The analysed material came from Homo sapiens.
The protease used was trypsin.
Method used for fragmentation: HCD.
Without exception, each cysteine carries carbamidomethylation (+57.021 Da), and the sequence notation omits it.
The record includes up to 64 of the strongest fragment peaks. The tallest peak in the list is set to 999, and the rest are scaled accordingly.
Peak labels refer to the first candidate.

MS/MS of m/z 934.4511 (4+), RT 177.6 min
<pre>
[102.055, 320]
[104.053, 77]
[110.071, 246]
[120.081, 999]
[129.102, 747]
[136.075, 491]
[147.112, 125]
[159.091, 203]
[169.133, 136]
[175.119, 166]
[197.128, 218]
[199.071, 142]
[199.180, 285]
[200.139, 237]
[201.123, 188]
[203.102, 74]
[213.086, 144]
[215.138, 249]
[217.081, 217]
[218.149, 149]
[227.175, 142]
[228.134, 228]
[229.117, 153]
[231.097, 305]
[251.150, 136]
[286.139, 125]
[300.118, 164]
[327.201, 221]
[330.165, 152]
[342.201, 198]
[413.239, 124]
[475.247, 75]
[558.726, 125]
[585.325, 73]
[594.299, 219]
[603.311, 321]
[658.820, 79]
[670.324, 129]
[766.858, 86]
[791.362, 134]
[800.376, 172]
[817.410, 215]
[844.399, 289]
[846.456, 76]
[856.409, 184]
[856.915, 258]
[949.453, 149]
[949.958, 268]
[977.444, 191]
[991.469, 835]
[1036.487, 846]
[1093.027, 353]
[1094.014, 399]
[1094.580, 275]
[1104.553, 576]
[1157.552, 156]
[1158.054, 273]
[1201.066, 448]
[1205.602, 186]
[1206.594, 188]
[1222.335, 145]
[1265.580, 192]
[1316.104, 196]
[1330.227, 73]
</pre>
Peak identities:
y1 +K 147.112
y2 +A 218.149
y4 +QE 475.247
y8 977.444
y11²⁺ +SFK 670.324
y14²⁺ +IQM 856.409
y15²⁺ +W 949.453
y17²⁺ +SS 1036.487
y18²⁺ +L 1093.027
y19²⁺ +E 1157.552
y20²⁺ +S 1201.066
y21²⁺ +E 1265.580
y22²⁺ +T 1316.104
b5 585.325
b8 +SDG 844.399
b9 +F 991.469
b10 +L 1104.553
b11 +T 1205.602
b11²⁺ 603.311
y1-H2O 129.102
y2-H2O 200.139
y2-NH3 201.123
y3-NH3 330.165
y13-NH3²⁺ 791.362
b11-H2O²⁺ 594.299
b12-H2O²⁺ 658.820
b14-H2O²⁺ 766.858
int LT-H2O 197.128
int ES-H2O 199.071
int TE-CO 203.102
int TE-H2O 213.086
int LT 215.138
int ES 217.081
int ID 229.117
int TE 231.097
int IDL 342.201
imm. E 102.055
imm. M 104.053
imm. H 110.071
imm. F 120.081
imm. Y 136.075
imm. W 159.091
y14²⁺ M+1 856.915
y15²⁺ M+1 949.958
y19²⁺ M+1 1158.054
Likeliest peptide: KIDLDSDGFLTESELSSWIQMSFKHYAMQEAK - very high, 99%
Modifications: none | Elemental formula: C166H252N40O54S2 | Calculated monoisotopic mass: 3733.7644 Da | Precursor mass error: +2.9 ppm | Bonds covered: 16 of 31 | From protein: Reticulocalbin-2 (RCN2, Q14257) | Residues: 72-103 | Measured neutral mass: 3733.775 Da